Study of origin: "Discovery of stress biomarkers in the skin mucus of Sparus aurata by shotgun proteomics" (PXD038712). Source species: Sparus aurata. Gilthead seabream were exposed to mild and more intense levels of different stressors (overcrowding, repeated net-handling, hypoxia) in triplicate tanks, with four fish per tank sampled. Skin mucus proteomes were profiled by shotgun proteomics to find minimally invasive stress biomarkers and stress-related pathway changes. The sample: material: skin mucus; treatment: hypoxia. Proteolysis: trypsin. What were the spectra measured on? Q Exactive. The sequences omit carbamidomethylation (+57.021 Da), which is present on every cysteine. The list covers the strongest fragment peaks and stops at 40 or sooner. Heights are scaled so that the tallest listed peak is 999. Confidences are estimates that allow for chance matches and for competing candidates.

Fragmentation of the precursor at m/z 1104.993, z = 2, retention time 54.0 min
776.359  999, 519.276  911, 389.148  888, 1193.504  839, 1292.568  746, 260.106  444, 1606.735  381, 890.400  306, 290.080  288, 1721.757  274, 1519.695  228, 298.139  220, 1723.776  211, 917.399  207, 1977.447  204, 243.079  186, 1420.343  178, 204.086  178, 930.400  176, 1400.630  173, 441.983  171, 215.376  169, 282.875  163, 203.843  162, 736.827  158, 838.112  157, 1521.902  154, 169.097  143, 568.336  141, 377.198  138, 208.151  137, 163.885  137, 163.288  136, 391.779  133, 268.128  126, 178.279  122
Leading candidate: VCEVDSNIVSESNPCPSTSK
Reliability: 99%
Modified residues: only the fixed ones
Monoisotopic mass: 2207.9675 Da
Share of listed intensity explained: 63%
Bonds covered: 10 of 19
Source protein: SUEL-type lectin domain-containing protein (LOC115584335, A0A671U3B8)
Neutral mass: 2207.971 Da
Residues the ladder does not order: V1-C2, N7-I8, S10-S12, P14-C15, P16-K20
Assignments: 519.28 = y5 | 776.36 = y7 | 890.40 = y8 | 1193.50 = y11 | 1292.57 = y12 | 1519.70 = y14 | 1606.74 = y15 | 1721.76 = y16 | 260.11 = b2 | 389.15 = b3 | 917.40 = b8 | 290.08 = CE internal